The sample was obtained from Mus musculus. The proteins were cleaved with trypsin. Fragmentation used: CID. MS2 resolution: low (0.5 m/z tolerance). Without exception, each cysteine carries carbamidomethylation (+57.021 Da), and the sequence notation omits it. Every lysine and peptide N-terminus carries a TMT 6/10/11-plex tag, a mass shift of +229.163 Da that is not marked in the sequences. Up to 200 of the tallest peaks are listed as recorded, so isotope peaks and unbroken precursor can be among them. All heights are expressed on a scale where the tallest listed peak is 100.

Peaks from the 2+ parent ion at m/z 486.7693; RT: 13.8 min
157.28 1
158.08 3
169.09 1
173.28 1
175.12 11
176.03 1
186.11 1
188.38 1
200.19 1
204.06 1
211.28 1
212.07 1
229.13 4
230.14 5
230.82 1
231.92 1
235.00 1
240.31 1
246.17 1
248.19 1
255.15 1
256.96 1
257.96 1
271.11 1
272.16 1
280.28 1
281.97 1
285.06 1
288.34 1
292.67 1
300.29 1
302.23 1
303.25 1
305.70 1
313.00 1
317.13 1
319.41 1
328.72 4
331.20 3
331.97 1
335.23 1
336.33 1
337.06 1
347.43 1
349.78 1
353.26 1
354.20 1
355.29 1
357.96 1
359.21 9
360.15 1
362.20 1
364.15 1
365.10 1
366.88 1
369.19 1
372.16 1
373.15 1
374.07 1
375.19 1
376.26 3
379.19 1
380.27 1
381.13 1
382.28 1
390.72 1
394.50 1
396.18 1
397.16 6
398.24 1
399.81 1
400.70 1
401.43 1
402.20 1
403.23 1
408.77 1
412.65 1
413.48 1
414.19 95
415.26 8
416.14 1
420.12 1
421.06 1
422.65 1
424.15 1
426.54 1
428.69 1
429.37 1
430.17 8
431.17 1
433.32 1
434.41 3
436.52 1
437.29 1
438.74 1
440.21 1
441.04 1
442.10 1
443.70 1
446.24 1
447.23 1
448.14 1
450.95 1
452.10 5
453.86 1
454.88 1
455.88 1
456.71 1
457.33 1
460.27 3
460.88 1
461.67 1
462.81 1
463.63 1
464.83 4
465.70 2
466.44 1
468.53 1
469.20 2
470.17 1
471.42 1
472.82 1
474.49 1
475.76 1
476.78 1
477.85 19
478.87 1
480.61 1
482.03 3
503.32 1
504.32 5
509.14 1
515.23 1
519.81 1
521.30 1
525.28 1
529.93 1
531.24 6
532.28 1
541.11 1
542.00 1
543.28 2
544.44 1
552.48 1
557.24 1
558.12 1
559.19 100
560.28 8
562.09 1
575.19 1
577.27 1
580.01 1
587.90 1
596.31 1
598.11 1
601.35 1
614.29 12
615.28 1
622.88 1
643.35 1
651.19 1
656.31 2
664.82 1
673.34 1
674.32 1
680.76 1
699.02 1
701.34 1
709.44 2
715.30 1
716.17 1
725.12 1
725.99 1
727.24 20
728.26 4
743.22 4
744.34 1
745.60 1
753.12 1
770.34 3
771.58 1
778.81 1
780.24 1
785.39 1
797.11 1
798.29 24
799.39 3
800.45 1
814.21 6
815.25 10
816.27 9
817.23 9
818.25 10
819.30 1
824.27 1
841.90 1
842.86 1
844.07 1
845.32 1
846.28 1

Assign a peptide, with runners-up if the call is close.
EAEPAAR [99%]

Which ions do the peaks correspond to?
b3 559.19
y4 414.19
b6 798.29
b5 727.24
prec-18^2 477.85
y6 614.29
y1 175.12
b1 359.21
b3 isotope 560.28
b2 430.17
y4 isotope 415.26
a3 531.24
y4-17 397.16
b5 isotope 728.26
y2-17 229.13
y1-17 158.08
a6 770.34
b6 isotope 799.39
a1 331.20
y5 543.28
y6 isotope 615.28
b1 isotope 360.15
y5 isotope 544.44
y4-17 isotope 398.24
b2 isotope 431.17